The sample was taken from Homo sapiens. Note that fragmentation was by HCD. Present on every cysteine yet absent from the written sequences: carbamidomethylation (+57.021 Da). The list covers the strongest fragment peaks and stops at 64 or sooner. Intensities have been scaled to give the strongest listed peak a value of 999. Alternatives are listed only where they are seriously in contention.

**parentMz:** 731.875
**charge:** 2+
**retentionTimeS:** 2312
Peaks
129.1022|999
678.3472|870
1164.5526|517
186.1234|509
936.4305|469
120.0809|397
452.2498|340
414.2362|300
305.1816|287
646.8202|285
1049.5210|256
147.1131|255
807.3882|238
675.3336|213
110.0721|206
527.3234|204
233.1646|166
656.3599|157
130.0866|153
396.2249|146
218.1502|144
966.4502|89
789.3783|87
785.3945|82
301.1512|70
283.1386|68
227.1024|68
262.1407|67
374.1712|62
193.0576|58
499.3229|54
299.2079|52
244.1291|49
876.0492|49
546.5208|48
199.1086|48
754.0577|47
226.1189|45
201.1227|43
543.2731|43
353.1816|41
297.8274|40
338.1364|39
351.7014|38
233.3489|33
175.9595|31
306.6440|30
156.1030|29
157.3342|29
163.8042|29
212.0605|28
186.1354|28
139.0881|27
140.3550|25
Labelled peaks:
120.0809	immonium F
129.1022	y1-18
130.0866	y1-17
147.1131	y1
186.1234	internal GK
199.1086	internal EP-28
201.1227	y2-17
218.1502	y2
227.1024	internal EP
244.1291	internal KD
299.2079	b3
301.1512	internal GKD
305.1816	y3
374.1712	internal PEF
396.2249	b4-18
414.2362	b4
452.2498	y4
499.3229	a5
527.3234	b5
646.8202	y11(2+)
656.3599	b6
675.3336	y12(2+)
678.3472	y6
785.3945	b7
789.3783	y7-18
807.3882	y7
936.4305	y8
1049.5210	y9
1164.5526	y10
First choice: LGKDLQ(deam)EPEFSAK
Conf.: 0.99
Mods: deamidation on Q6; Chemical formula: C65H103N15O23; Monoisotopic mass: 1461.7351 Da; Bond coverage: 11 of 12; Taxon: Homo sapiens